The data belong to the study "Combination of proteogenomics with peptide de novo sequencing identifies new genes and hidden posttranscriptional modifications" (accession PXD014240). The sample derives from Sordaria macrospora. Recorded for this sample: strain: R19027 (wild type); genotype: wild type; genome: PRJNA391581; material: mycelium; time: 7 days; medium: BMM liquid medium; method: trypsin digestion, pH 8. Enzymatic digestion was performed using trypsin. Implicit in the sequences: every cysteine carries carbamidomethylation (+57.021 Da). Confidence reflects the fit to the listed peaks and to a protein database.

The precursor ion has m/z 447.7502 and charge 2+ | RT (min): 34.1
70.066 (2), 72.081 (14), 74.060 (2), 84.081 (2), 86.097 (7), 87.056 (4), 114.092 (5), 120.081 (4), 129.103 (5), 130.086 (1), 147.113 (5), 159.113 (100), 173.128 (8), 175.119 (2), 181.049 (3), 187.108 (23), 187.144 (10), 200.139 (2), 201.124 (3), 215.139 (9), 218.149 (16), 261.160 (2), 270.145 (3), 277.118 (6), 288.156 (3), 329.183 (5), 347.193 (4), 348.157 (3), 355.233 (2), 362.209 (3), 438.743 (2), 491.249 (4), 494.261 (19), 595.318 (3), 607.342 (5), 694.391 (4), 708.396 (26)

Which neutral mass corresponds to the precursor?
893.486 Da. Working: subtract the proton mass 1.00728 from the m/z, then multiply by 2.

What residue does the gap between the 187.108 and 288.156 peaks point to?
A difference of 101.048 is observed; it matches threonine (T), residue mass 101.048.

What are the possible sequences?
SVTLFEAK
Confidence: secure

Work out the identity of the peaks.
| m/z | ion |
|---|---|
| 72.081 | immonium V |
| 74.060 | immonium T |
| 84.081 | immonium K-NH3 |
| 86.097 | immonium L/I |
| 120.081 | immonium F |
| 129.103 | y1-H2O |
| 130.086 | y1-NH3 |
| 147.113 | y1 |
| 159.113 | a2 |
| 187.108 | b2 |
| 187.144 | TL-CO internal |
| 200.139 | y2-H2O |
| 201.124 | y2-NH3 |
| 215.139 | TL internal |
| 218.149 | y2 |
| 261.160 | LF internal |
| 270.145 | b3-H2O |
| 277.118 | FE internal |
| 288.156 | b3 |
| 329.183 | y3-H2O |
| 347.193 | y3 |
| 348.157 | FEA internal |
| 362.209 | TLF internal |
| 438.743 | p-H2O^2 |
| 491.249 | TLFE internal |
| 494.261 | y4 |
| 607.342 | y5 |
| 708.396 | y6 |

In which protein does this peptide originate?
adenosylmethionine decarboxylase (SMACR_03157, A0A8S8ZY19), residues 427 to 434.